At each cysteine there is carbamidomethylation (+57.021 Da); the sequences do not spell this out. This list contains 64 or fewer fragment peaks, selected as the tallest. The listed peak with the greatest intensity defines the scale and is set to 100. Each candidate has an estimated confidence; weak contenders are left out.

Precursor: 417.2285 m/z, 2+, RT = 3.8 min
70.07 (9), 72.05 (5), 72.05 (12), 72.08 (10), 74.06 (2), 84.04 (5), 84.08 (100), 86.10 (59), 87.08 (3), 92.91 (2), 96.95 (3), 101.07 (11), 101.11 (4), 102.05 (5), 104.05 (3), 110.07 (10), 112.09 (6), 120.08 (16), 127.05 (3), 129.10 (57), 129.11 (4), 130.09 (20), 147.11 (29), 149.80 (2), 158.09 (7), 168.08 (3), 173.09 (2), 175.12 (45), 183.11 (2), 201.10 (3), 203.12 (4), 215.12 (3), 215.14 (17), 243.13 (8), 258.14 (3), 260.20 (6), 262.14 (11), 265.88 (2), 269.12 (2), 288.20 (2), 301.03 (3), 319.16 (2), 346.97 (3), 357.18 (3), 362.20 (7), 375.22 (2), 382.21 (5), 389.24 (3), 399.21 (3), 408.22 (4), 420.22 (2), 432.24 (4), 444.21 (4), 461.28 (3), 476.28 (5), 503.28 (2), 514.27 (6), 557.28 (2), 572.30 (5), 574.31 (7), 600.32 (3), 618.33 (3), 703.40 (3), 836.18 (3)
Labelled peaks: y1+ +K (147.11), y2+ +D (262.14), y3+ +I (375.22), y4+ +G (432.24), y5+ +A (503.28), y6+ +A (574.31), y1-H2O+ (129.10), y1-NH3+ (130.09), y5-H2O++ (243.13), y6-NH3+ (557.28), a1+ (101.11), p-H2O++ (408.22), AGID internal (357.18), K-NH3 immonium (84.08), L/I immonium (86.10), M immonium (104.05)
First choice: KMAAGIDK - 99%
Molecular formula: C35H64N10O11S | Error: -6.3 ppm | Backbone bonds with an ion: 6 of 7 | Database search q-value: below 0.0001 | Neutral mass: 832.442 Da | Order taken from the database: K1-M2

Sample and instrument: Source species: Nitrospira moscoviensis. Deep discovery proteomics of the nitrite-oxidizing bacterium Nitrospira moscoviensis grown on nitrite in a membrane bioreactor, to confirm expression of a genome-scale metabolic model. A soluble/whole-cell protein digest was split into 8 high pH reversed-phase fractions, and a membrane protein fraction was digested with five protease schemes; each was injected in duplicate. Experimental condition: run type: fraction series; strain: M-1; genome: NZ_CP011801.1; material: cells; medium: NOB mineral salts medium with nitrite; setting: membrane bioreactor, steady state; extract: soluble protein fraction, high pH reversed-phase fractionated; fraction: high pH fraction 8. Digestion protease: trypsin. Source instrument: Q Exactive.